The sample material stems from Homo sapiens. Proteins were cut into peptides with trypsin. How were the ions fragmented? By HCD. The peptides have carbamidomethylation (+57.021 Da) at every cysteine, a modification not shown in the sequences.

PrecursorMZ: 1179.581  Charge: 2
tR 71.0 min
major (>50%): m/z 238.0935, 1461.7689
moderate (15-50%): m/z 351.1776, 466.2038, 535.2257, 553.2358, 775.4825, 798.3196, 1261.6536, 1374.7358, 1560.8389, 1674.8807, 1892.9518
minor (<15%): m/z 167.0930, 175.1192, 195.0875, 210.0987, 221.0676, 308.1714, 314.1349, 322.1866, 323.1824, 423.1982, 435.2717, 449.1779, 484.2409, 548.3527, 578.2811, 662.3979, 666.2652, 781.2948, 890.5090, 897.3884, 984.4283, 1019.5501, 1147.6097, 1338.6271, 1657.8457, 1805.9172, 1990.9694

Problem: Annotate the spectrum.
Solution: 175.1192 y(1), 322.1866 y(2), 435.2717 y(3), 548.3527 y(4), 662.3979 y(5), 775.4825 y(6), 890.5090 y(7), 1019.5501 y(8), 1147.6097 y(9), 1261.6536 y(10), 1374.7358 y(11), 1461.7689 y(12), 1560.8389 y(13), 1674.8807 y(14), 1805.9172 y(15), 1892.9518 y(16), 238.0935 b(2), 351.1776 b(3), 466.2038 b(4), 553.2358 b(5), 798.3196 b(7), 897.3884 b(8), 984.4283 b(9), 1657.8457 y(14)-NH3, 1990.9694 y(17)-NH3, 535.2257 b(5)-H2O, 666.2652 b(6)-H2O, 781.2948 b(7)-NH3, 210.0987 a(2), 323.1824 a(3)

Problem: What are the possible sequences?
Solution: [Carbamyl]-GHLDSMNVSLNQEDLNLLFR
Reliability: 99%

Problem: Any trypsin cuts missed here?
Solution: No missed cleavages.

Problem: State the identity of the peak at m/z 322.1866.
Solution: The ion at m/z 322.1866 is y(2), corresponding to the last 2 residues (FR), charge 1+.

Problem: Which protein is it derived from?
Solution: Intermembrane lipid transfer protein VPS13C (VPS13C, Q709C8), residues 1346 to 1365.